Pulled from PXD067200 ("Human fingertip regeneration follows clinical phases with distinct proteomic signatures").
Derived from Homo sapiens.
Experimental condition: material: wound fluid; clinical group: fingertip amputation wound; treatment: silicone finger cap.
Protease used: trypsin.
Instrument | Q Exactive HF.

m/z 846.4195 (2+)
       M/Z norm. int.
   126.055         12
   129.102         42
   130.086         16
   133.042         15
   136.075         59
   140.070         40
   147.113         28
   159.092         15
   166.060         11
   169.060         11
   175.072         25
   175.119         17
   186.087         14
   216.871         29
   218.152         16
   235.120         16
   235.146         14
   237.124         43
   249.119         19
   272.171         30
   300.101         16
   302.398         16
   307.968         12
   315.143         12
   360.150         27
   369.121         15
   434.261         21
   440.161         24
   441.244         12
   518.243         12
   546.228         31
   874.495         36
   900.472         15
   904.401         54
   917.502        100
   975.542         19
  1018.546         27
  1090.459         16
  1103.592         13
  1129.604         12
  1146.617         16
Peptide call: SSGQWQTPGATR(+0.98)SLSK
Reliability: weak
Assigned peaks: 129.102 -> y1-H2O; 130.086 -> y1-NH3; 147.113 -> y1; 159.092 -> imm. W; 175.072 -> b2; 360.150 -> b4; 434.261 -> y4; 546.228 -> b5; 900.472 -> y9-NH3; 917.502 -> y9; 1018.546 -> y10; 1129.604 -> y11-NH3; 1146.617 -> y11